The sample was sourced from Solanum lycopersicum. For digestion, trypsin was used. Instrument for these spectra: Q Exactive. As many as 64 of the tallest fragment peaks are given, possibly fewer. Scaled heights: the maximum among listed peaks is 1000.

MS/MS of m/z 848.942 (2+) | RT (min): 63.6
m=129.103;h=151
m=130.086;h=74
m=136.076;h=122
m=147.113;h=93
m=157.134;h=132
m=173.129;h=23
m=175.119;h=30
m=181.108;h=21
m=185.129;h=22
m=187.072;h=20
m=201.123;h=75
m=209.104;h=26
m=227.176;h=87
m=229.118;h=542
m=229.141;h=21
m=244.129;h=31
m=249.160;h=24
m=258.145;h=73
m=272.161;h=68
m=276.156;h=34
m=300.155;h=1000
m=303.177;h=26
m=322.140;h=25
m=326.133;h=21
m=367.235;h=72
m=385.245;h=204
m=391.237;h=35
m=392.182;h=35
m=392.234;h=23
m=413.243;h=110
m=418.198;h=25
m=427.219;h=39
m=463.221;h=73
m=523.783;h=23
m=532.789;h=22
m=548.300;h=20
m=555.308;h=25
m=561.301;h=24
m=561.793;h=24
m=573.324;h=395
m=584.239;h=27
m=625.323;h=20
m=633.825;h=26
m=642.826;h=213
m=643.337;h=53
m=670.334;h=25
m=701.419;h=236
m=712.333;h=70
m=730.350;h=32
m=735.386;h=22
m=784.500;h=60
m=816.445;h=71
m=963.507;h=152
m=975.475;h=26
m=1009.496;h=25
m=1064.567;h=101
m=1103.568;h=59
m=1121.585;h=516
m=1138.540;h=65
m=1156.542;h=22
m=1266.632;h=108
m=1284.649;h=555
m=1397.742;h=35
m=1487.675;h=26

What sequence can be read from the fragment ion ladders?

At charge 2+, a precursor m/z of 848.942 gives a neutral mass of 1695.869 Da.

With water plus a proton (19.018) as the starting point, the y ladder from the C-terminus reads:
y1 147.113: +128.095 = K
y2 276.156: +129.043 = E
y? 573.324: +297.168 = a gap (residues unknown)
y? 701.419: +128.095 = K
y? 816.445: +115.026 = D
y? 963.507: +147.062 = F
y? 1064.567: +101.060 = T
y? 1121.585: +57.018 = G
y? 1284.649: +163.064 = Y
y? 1397.742: +113.093 = L/I
Interval from the last y ion to the full peptide (MH+): 299.13 = a gap (residues unknown)

The b series goes from the N-terminus, and its starting value is a proton (1.007):
b2 229.118: +228.111 = a mass that would fit D + L/I, or E + V, or M + P
b3 300.155: +71.037 = A
b4 413.243: +113.088 = L/I

Combined: [228.111]ALYGTFDK[297.168]EK. These steps give only the mass of each gap. Any L could be I.

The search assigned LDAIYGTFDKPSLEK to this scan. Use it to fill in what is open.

The gap of 228.111 is LD, calculated 228.111.
The gap of 297.168 is PSL, calculated 297.169.
The whole peptide comes to 1695.872 Da, against 1695.869 measured.

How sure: very high
What each peak is:
300.16: b3+
1284.65: y11+
229.12: b2+
1121.59: y10+
573.32: y5+
701.42: y6+
642.83: y11++
385.25: a4+
963.51: y8+
129.10: y1-H2O+
157.13: int(AI-CO)
136.08: immonium Y
413.24: b4+
1266.63: y11-H2O+
1064.57: y9+
147.11: y1+
201.12: a2+
130.09: y1-NH3+
258.15: y2-H2O+
463.22: int(DAIY)
816.45: y7+
272.16: a3+
1103.57: y10-H2O+
427.22: int(PSLE)
1397.74: y12+
276.16: y2+
244.13: int(DK)
633.83: y11-H2O++
322.14: int(YGT)
555.31: y5-H2O+
561.30: y10++
523.78: y9-H2O++
185.13: int(AI)
532.79: y9++
187.07: int(DA)